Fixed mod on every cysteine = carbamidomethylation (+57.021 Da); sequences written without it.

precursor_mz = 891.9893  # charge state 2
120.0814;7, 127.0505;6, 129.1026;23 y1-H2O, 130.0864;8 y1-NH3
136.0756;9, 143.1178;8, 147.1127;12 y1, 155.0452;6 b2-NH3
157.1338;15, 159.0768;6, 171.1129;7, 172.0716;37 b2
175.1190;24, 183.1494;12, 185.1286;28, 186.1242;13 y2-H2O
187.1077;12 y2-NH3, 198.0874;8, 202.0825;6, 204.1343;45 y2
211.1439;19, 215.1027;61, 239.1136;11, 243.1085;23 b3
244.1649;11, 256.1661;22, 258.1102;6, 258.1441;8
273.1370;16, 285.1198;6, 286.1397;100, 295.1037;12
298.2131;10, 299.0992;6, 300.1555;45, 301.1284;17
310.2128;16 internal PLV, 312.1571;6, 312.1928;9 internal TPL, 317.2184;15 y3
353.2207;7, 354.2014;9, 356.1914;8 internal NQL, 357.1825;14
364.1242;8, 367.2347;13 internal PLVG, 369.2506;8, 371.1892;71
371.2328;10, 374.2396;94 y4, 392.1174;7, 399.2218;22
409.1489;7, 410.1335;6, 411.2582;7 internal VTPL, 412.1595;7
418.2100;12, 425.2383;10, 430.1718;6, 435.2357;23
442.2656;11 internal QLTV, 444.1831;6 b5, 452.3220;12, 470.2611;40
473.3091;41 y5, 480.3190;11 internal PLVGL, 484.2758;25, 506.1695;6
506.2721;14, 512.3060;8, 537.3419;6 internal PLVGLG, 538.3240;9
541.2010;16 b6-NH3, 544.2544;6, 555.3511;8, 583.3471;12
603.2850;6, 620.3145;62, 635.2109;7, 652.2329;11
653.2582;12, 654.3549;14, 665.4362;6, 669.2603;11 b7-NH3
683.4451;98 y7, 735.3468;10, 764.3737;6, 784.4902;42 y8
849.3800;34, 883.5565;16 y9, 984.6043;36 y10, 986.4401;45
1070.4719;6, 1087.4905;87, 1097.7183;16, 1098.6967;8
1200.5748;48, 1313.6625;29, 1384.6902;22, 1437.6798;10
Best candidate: GNASNNQLTVTPLVGLGK
Confidence in the match: high
Formula: C76H131N23O26; Theoretical neutral mass: 1781.9636 Da; Precursor mass error: +0.3 ppm; Backbone bonds with an ion: 12 of 17; Protein match: CDP-diacylglycerol--serine O-phosphatidyltransferase (pssA, B4EUX8); Residues: 233-250; Organism: Proteus mirabilis; Precursor neutral mass: 1781.964 Da; Order not shown by the fragments: G1-N2, S4-N5, N6-L8, P12-L13
Further peaks fit a co-eluting peptide: VDALALITHNDNAPYR/2 at m/z 891.96, with 175.1190: y1, 215.1027: b2, 286.1397: b3, 399.2218: b4, 435.2357: y3, 470.2611: b5, 506.2721: y4, 583.3471: b6, 620.3145: y5, 735.3468: y6, 849.3800: y7, 986.4401: y8, 1087.4905: y9, 1200.5748: y10, 1313.6625: y11, 1384.6902: y12

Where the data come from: Species in the dataset: Candida albicans and Proteus mirabilis HI4320. The sample: strain: HI4320; medium: KBM cell culture medium; treatment: none (unconditioned medium); time: 5 h. For digestion, trypsin was used. The mass spectrometer was Q Exactive HF.